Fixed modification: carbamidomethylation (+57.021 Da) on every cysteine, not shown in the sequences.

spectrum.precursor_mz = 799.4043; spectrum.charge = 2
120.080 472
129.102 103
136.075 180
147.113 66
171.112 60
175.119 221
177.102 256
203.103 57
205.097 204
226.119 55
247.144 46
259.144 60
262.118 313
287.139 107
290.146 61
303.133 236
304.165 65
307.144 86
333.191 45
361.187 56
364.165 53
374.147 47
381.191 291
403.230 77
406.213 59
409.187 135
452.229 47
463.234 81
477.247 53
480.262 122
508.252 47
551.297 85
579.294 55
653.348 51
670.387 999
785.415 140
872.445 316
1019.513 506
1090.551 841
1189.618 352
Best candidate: GFGFVAFSDPAVIDR, 99%
Calculated mass: 1596.7936 Da
Error: +0.3 ppm
Matched intensity: 80%
Neutral mass: 1596.794 Da
Peak labels: imm(F) at 120.080, VA internal at 171.112, y(1) at 175.119, a(2) at 177.102, b(2) at 205.097, FV internal at 247.144, b(3) at 262.118, y(2) at 290.146, GFV internal at 304.165, a(4) at 381.191, y(3) at 403.230, b(4) at 409.187, a(5) at 480.262, b(5) at 508.252, a(6) at 551.297, b(6) at 579.294, y(6) at 670.387, y(7) at 785.415, y(8) at 872.445, y(9) at 1019.513, y(10) at 1090.551, y(11) at 1189.618

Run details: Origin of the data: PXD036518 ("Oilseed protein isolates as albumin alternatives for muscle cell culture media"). The peptides result from digestion with trypsin. Fragmentation was carried out by HCD, with Orbitrap Exploris 480 as the instrument.